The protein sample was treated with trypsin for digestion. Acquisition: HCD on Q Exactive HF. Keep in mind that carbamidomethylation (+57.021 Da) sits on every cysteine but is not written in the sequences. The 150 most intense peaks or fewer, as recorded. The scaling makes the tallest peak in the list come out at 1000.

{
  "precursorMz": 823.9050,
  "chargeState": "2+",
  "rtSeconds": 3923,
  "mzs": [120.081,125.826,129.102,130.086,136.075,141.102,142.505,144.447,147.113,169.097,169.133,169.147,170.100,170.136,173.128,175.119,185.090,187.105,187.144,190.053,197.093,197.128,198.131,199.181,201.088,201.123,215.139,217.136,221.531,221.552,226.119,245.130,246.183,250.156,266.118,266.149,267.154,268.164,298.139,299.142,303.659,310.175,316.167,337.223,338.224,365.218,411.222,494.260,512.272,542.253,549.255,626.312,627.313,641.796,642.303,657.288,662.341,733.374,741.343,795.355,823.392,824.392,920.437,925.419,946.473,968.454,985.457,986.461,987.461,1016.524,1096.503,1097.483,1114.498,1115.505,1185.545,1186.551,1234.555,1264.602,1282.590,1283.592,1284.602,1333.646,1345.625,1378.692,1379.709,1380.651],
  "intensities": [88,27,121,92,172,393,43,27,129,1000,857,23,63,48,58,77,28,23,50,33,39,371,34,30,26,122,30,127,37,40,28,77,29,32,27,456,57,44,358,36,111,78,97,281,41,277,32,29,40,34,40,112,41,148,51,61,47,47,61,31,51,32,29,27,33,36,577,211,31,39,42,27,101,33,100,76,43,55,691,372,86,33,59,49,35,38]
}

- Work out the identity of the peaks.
  y1 147.11, y2 310.18, y3 411.22, y4 512.27, y5 626.31, y6 741.34, y8 985.46, y9 1114.50, y10 1185.55, y11 1282.59, y11++ 641.80, b2 169.10, b3 266.15, b4 365.22, b7 662.34, y1-H2O 129.10, y1-NH3 130.09, y4-H2O 494.26, y9-H2O 1096.50, y9-NH3 1097.48, y11-H2O 1264.60, a2 141.10, a4 337.22, int PV-CO 169.13, int PV 197.13, int AE 201.09, int APV 268.16, int PAE 298.14, int PAEPFD 657.29, F immonium 120.08, Y immonium 136.08, b2 isotope 170.10, int PV-CO isotope 170.14, int PV isotope 198.13, b3 isotope 267.15, int PAE isotope 299.14, a4 isotope 338.22, y5 isotope 627.31, y11++ isotope 642.30, y8 isotope 986.46, y8 2nd isotope 987.46, y9 isotope 1115.51, y10 isotope 1186.55, y11 isotope 1283.59, y11 2nd isotope 1284.60

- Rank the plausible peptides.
  PAPVPAEPFDNTTYK [99%]

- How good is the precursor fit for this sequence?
  Error -2.0 ppm vs. calculated m/z 823.9067.

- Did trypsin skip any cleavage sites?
  None were missed.

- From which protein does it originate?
  NADH dehydrogenase [ubiquinone] flavoprotein 3, mitochondrial (NDUFV3, P56181, Homo sapiens), residues 58 to 72.

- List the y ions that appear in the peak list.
  y1, y2, y3, y4, y5, y6, y8, y9, y10 and y11.